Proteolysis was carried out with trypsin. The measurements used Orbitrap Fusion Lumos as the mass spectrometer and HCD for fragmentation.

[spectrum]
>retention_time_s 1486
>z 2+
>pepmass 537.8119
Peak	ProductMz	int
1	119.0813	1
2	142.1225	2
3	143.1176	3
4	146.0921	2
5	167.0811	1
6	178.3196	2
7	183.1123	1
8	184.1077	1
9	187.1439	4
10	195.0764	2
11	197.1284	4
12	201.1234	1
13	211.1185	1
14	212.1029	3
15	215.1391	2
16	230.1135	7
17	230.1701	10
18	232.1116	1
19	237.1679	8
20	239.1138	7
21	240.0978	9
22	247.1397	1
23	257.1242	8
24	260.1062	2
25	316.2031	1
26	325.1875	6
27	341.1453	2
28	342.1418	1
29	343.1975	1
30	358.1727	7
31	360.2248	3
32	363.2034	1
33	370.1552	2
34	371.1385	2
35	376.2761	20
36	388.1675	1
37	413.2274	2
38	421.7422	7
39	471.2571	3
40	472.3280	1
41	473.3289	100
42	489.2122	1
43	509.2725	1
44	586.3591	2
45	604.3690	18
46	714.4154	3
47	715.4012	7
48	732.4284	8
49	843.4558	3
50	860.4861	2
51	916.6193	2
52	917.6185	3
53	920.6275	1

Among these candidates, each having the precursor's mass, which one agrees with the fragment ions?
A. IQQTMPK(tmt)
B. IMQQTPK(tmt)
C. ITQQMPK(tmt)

The answer is C. In terms of matched b and y ions, the counts are 4 for A, 2 for B and 8 for C.

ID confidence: secure
Fragment matches: 473.3289 (y2), 376.2761 (y1), 604.3690 (y3), 230.1701 (tag ion), 732.4284 (y4), 257.1242 (internal QQ), 358.1727 (internal TQQ), 230.1135 (internal TQ), 715.4012 (y4-17), 325.1875 (b3-18), 197.1284 (b2-18), 187.1439 (a2), 843.4558 (y5-17), 471.2571 (b4), 212.1029 (internal TQ-18), 714.4154 (y4-18), 215.1391 (b2), 586.3591 (y3-18), 260.1062 (internal QM), 860.4861 (y5), 489.2122 (internal TQQM), 343.1975 (b3), 232.1116 (internal QM-28), 388.1675 (internal QQM)